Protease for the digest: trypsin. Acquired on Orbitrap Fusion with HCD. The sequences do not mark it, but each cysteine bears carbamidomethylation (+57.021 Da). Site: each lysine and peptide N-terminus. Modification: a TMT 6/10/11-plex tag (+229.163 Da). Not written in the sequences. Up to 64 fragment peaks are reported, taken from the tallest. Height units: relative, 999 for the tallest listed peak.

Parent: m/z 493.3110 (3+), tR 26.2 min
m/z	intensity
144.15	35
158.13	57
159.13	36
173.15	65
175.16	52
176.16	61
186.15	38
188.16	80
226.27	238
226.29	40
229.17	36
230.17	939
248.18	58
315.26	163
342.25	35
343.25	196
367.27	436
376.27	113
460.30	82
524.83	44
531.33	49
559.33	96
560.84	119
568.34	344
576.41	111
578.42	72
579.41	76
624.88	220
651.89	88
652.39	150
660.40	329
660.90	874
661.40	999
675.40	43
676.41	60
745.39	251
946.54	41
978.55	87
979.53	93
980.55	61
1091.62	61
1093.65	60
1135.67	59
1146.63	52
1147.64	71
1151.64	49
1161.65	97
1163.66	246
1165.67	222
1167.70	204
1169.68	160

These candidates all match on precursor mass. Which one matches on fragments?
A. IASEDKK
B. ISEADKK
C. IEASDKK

(B)

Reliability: 95%
Annotation: y1+ at 376.27; y2++ at 367.27; y4++ at 460.30; y5++ at 524.83; y6+ at 1135.67; y6++ at 568.34; b1+ at 343.25; b3+ at 559.33; b5+ at 745.39; a1+ at 315.26; a3+ at 531.33; cleaved tag at 230.17